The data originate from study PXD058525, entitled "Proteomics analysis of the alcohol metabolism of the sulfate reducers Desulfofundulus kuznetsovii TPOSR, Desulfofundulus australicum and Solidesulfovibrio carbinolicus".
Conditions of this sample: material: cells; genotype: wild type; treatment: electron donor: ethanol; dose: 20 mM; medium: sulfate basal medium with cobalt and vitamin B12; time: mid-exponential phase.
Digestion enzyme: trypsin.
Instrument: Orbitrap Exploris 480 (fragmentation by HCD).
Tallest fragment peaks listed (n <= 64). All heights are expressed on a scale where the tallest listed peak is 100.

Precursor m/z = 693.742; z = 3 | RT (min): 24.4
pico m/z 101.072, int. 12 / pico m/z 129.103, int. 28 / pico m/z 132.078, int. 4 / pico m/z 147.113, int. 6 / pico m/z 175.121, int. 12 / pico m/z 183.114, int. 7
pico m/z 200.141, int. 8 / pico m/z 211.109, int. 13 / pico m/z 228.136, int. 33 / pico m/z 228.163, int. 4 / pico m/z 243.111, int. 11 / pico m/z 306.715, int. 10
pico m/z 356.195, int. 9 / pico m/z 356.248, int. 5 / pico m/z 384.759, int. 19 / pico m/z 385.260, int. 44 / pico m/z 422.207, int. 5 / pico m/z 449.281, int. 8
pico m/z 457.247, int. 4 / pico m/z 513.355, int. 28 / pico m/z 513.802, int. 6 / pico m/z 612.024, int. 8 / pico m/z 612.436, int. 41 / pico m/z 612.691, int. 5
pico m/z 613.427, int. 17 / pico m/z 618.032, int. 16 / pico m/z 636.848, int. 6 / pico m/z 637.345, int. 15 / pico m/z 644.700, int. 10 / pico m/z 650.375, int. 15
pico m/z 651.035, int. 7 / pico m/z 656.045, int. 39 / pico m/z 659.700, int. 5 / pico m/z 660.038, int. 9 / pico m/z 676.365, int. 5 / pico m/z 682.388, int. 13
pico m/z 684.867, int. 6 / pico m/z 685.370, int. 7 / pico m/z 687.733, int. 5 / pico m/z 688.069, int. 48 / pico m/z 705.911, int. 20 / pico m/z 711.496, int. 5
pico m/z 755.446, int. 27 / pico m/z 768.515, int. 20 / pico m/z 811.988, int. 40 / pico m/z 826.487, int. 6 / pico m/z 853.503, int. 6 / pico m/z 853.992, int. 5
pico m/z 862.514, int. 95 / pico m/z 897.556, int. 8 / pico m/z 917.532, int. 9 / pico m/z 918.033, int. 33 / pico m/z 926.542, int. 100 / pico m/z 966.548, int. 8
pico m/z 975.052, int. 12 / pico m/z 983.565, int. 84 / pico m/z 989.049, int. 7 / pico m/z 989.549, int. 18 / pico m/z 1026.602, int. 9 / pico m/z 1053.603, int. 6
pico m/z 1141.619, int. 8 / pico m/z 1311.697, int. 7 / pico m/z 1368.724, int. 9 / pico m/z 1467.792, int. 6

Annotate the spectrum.
y1+ +R (175.121); y3+ +PL (385.260); y4+ +K (513.355); y5++ +V (306.715); y6+ +V (711.496); y6++ (356.248); y7+ +G (768.515); y7++ (384.759); y8+ +E (897.556); y8++ (449.281); y9+ +E (1026.602); y9++ (513.802); y10+ +D (1141.619); y12++ +RI (705.911); y13++ +V (755.446); y14++ +L (811.988); y15++ +T (862.514); y16++ +Q (926.542); y16+++ (618.032); y17++ +N (983.565); y17+++ (656.045); b2+ +IN (228.136); b3+ +Q (356.195); b4+ +T (457.247); b9+ (1053.603); b11+ +EE (1311.697); b12+ +G (1368.724); b12++ (684.867); b13+ +V (1467.792); y15-H2O++ (853.503); y15-NH3++ (853.992); y16-H2O++ (917.532); y16-NH3++ (918.033); y17-NH3++ (975.052); b2-NH3+ (211.109); a2+ (200.141); precursor-H2O+++ (687.733); precursor-NH3+++ (688.069); internal NQ (243.111); imm(Q) (101.072); b12++ iso1 (685.370)

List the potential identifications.
  INQTLVRIDEEGVVKPLR (0.99)